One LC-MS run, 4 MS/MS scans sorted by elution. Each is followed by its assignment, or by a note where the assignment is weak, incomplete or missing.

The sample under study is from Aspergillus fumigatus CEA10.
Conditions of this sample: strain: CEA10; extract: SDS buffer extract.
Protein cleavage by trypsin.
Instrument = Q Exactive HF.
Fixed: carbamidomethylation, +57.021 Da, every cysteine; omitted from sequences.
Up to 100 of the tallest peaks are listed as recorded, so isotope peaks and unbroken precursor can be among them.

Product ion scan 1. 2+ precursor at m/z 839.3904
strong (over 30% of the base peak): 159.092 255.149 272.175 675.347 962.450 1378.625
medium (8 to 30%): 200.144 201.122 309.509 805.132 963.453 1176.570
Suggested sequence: WLSDDVSAEASENVR (confidence 85%)
Bonds covered: 4 of 14 | Observed mass: 1676.766 Da
Annotation: 159.092 immonium W, 201.122 LS internal, 272.175 a2, 675.347 y6, 962.450 y9, 963.453 y9 13C, 1176.570 y11, 1378.625 y13

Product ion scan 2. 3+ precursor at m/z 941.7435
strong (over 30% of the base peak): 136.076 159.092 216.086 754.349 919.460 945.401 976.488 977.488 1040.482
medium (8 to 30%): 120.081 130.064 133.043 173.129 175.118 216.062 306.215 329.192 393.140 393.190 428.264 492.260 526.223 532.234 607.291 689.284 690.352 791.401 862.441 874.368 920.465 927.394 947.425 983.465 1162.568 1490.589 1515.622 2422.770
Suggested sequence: ETSHAYANAYSLECWGGATFDVAM(ox)R (confidence 99%)
Bonds covered: 12 of 24 | Observed mass: 2822.209 Da
Annotation: 120.081 immonium F, 133.043 immonium C(cam), 136.076 immonium Y, 159.092 immonium W, 175.118 y1, 329.192 y3-CH4SO, 393.190 y3, 428.264 y4-CH4SO, 492.260 y4, 526.223 b5, 607.291 y5, 689.284 b6, 690.352 y6-CH4SO, 754.349 y6, 791.401 y7-CH4SO, 862.441 y8-CH4SO, 874.368 b8, 919.460 y9-CH4SO, 920.465 y9-CH4SO 13C, 927.394 b9-H2O, 945.401 b9, 983.465 y9, 1040.482 y10, 1162.568 y11-CH4SO, 1515.622 y13

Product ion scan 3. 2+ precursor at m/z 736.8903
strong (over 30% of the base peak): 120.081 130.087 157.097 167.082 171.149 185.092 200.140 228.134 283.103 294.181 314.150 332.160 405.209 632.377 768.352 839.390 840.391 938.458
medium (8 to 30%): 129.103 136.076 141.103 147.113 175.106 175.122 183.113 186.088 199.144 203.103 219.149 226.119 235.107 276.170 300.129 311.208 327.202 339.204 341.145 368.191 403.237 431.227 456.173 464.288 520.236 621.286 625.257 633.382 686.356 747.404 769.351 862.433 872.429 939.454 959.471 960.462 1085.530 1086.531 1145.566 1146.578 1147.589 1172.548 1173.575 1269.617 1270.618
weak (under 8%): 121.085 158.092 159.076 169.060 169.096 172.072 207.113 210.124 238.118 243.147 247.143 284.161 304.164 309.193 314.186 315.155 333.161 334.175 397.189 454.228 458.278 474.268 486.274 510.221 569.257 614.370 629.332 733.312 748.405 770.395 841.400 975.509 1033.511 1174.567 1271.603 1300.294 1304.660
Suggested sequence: VVQGNLDDPAGIFK (confidence 99%)
Bonds covered: 10 of 13 | Observed mass: 1471.766 Da
Annotation: 120.081 immonium F, 121.085 immonium F 13C, 129.103 y1-H2O, 130.087 y1-NH3, 147.113 y1, 171.149 a2, 199.144 b2, 226.119 PAG internal, 276.170 y2-H2O, 294.181 y2, 300.129 QGN internal, 309.193 b3-H2O, 327.202 b3, 339.204 PAGI internal, 341.145 DPAG internal, 464.288 y4, 486.274 PAGIF internal, 632.377 y6, 633.382 y6 13C, 747.404 y7, 748.405 y7 13C, 862.433 y8, 938.458 b9, 939.454 b9 13C, 975.509 y9, 1146.578 y11, 1147.589 y11 13C

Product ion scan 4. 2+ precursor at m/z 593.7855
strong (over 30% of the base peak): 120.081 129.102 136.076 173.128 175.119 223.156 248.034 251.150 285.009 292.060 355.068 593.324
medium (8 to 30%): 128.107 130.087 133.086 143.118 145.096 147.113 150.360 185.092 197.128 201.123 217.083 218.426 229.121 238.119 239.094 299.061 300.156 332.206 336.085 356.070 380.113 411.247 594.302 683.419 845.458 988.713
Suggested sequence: unknown
Observed mass: 1185.556 Da